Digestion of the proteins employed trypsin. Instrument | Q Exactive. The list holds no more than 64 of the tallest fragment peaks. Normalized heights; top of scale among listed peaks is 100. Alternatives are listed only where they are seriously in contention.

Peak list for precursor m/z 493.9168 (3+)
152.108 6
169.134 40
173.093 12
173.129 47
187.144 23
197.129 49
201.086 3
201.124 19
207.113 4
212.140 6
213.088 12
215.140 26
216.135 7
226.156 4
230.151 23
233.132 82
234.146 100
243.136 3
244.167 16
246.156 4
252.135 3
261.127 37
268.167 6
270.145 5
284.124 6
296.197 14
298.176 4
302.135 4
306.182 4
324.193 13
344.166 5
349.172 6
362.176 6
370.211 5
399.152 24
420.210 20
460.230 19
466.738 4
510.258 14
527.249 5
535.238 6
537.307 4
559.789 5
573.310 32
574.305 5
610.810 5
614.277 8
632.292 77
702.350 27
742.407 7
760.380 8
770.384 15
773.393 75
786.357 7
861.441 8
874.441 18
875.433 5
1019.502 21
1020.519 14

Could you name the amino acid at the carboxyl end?
K (lysine).

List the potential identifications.
M[Oxidation]LTVSATKPDADSK (secure)

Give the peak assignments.
234.146 [y2], 233.132 [a2], 632.292 [y6], 197.129 [b2-CH4SO], 173.129 [internal-TV-CO], 261.127 [b2], 702.350 [b7-H2O], 215.140 [internal-LT], 399.152 [internal-PDAD], 230.151 [internal-TK], 187.144 [internal-LT-CO], 1019.502 [y10], 420.210 [y4], 201.124 [internal-TV], 510.258 [y10++], 213.088 [internal-PD], 173.093 [internal-AT], 760.380 [y7], 861.441 [y8], 614.277 [y6-H2O], 216.135 [y2-H2O], 212.140 [internal-TK-H2O], 535.238 [y5], 349.172 [y3], 284.124 [internal-PDA], 362.176 [b3], 344.166 [b3-H2O], 559.789 [y11++], 298.176 [b3-CH4SO], 466.738 [y9++], 226.156 [internal-KP]

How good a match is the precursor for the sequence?
Against the calculated m/z of 493.9168, the error is -0.1 ppm.